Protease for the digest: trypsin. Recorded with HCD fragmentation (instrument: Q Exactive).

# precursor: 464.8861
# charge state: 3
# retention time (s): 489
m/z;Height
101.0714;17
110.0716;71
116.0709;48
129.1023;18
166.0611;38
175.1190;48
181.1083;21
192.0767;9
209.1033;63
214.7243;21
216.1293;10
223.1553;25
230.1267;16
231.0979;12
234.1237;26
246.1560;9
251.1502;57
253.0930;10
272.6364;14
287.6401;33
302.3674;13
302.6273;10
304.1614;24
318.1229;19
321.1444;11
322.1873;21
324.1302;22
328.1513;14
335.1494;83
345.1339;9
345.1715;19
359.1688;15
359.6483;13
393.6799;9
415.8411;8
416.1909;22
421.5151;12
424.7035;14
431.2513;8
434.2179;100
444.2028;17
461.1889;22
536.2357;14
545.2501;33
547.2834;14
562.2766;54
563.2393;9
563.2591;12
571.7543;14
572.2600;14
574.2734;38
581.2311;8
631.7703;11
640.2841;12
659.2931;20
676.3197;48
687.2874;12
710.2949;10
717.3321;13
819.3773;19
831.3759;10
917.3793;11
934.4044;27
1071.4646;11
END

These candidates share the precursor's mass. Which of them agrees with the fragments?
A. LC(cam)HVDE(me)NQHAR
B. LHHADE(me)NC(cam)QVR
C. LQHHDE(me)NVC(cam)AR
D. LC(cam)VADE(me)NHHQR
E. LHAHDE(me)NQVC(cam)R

Which one? E, LHAHDE(me)NQVC(cam)R. b and y ion matches: 3 for A, 15 for B, 3 for C, 2 for D and 20 for E.

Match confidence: good
Peak annotations: immonium Q at 101.07, immonium H at 110.07, y1 at 175.12, int(HA-CO) at 181.11, int(HA) at 209.10, a2 at 223.16, b4^2 at 230.13, b2 at 251.15, int(HD) at 253.09, b5^2 at 287.64, y2-NH3 at 318.12, b3 at 322.19, int(AHD) at 324.13, y2 at 335.15, b6^2 at 359.17, b7^2 at 416.19, y3 at 434.22, int(HAHD) at 461.19, y8^2 at 536.24, y4-NH3 at 545.25, y4 at 562.28, y9-NH3^2 at 563.24, y9^2 at 571.75, y9^2 M+1 at 572.26, b5 at 574.27, y10-NH3^2 at 631.77, y10^2 at 640.28, y5-NH3 at 659.29, y5 at 676.32, b6 at 717.33, y6 at 819.38, b7 at 831.38, y7-NH3 at 917.38, y7 at 934.40, y8 at 1071.46